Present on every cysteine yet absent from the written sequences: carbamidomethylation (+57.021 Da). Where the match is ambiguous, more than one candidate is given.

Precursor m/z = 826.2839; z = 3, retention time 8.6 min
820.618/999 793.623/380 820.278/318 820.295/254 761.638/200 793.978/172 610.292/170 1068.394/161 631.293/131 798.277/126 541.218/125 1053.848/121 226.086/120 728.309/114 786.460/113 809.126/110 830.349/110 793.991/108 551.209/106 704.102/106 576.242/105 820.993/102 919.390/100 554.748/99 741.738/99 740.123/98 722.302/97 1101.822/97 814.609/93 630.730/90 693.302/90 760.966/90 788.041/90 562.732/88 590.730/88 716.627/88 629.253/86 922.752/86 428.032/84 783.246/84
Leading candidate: no confident match
Observed mass: 2475.830 Da

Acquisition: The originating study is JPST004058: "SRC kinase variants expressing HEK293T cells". The sample was obtained from Homo sapiens. Conditions of this sample: strain: HEK293T; material: cell lysate; extract: TiO2 phosphopeptide enrichment. Digestion protease: trypsin.